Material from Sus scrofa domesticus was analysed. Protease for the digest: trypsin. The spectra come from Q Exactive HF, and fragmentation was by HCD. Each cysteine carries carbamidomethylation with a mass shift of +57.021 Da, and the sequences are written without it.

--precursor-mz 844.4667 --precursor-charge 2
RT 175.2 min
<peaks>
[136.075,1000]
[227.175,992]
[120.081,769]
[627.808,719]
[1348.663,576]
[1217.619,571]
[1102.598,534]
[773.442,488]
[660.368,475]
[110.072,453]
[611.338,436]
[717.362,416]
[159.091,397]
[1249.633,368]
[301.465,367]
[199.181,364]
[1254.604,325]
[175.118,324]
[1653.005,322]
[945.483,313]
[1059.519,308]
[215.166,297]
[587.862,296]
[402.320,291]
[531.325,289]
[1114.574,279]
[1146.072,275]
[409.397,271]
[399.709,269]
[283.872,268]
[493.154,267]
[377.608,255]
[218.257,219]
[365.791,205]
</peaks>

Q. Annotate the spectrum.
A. 175.118 is y1, 531.325 is y5, 660.368 is y6, 773.442 is y7, 1102.598 is y10, 1217.619 is y11, 1348.663 is y12, 227.175 is b2, 199.181 is a2

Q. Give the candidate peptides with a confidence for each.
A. LLLMDSELIEALTAR
Probability: 0.99
Close rivals: -

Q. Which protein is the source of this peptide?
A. Microtubule-actin cross-linking factor 1 (A0A4X1VUN3), residues 2020 to 2034; it is shared, with other genes numbering 61.